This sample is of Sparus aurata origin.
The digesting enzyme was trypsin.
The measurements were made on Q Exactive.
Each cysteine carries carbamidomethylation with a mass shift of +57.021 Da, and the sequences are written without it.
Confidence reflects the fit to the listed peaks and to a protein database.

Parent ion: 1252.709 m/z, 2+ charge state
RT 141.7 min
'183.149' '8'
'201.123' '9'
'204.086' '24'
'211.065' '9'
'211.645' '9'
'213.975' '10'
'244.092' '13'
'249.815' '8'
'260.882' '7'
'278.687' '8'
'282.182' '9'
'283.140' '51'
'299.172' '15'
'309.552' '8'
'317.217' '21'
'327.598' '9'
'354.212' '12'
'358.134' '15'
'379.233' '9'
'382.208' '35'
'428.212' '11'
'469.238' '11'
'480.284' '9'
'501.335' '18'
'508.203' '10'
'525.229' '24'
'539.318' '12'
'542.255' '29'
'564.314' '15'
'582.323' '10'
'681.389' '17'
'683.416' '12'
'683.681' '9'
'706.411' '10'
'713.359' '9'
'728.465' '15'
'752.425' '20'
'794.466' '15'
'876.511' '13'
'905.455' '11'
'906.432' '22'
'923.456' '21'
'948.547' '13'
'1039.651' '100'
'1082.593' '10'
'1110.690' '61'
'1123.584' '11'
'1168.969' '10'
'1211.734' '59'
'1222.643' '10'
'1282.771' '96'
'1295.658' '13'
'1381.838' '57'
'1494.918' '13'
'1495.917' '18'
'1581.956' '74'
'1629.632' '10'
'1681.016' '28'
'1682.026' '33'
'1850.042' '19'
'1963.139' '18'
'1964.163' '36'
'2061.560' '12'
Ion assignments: 317.217 is y3 +AVK; 501.335 is y5 +AL; 728.465 is y7 +NL; 1039.651 is y10 +PLT; 1110.690 is y11 +A; 1211.734 is y12 +T; 1282.771 is y13 +A; 1381.838 is y14 +V; 1494.918 is y15 +L; 1581.956 is y16 +S; 1681.016 is y17 +V; 1963.139 is y20 +PGQ; 299.172 is b3 +IAN; 428.212 is b4 +E; 542.255 is b5 +N; 923.456 is b9; 1123.584 is b11 +SL; 1222.643 is b12 +V; 525.229 is b5-NH3; 905.455 is b9-H2O; 906.432 is b9-NH3; 201.123 is int SL; 244.092 is int NE; 282.182 is int APL; 283.140 is int PGQ; 358.134 is int NEN; 382.208 is int PGQV; 469.238 is int PGQVS; 539.318 is int PLTNL; 582.323 is int PGQVSL; 1495.917 is y15 13C; 1682.026 is y17 13C
Proposed sequence: IANENPGQVSLVATAPLTNLALAVK
Confidence in the match: 99%
Competing matches: nothing close
PTMs: none
Monoisotopic mass: 2503.4010 Da
Bond coverage: 14 of 24
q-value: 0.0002
Protein: Si:dkey-4e7.3 (si:dkey-4e7.3, A0A671XPV5)
Position in protein: 164-188
Neutral mass: 2503.403 Da
Stretches of unproven order: I1-N3, P6-Q8, P16-T18, N19-L20, A21-L22, A23-K25